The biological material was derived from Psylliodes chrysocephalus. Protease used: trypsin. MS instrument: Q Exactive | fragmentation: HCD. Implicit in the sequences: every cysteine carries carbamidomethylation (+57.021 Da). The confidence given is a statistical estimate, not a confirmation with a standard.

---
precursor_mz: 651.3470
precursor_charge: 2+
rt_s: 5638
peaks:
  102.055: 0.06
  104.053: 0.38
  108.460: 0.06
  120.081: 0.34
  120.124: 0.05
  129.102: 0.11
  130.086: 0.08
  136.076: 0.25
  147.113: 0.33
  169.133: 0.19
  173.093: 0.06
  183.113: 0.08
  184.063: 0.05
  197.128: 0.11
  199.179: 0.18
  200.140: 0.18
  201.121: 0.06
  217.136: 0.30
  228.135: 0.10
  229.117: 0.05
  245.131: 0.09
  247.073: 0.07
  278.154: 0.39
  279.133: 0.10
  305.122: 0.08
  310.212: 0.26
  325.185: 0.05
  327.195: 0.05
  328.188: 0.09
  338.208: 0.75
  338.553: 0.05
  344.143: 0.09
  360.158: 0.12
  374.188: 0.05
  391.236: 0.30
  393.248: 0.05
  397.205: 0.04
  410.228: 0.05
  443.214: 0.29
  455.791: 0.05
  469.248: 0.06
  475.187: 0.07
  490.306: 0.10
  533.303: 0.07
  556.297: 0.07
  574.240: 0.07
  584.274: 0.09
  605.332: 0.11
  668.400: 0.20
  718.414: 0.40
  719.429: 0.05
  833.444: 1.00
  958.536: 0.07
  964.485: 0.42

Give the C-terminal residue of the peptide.
K, that is, lysine.

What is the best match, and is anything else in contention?
  (-17.03)-QLLMDLDVIMK - confident, 99%

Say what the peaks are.
147.113 y1
278.154 y2
391.236 y3
490.306 y4
605.332 y5
718.414 y6
833.444 y7
964.485 y8
338.208 b3
469.248 b4
584.274 b5
129.102 y1-H2O
130.086 y1-NH3
197.128 a2
310.212 a3
201.121 internal-DL-CO
217.136 internal-LM-CO
229.117 internal-DL
245.131 internal-LM
247.073 internal-MD
328.188 internal-LDV
344.143 internal-DLD
360.158 internal-LMD
443.214 internal-DLDV
475.187 internal-MDLD
104.053 Imm-M

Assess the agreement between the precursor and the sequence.
Using the theoretical m/z of 651.3458, one obtains an error of +1.8 ppm.

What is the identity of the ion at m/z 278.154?
The identity of the m/z 278.154 peak is y2: the last 2 residues (MK), charge 1+.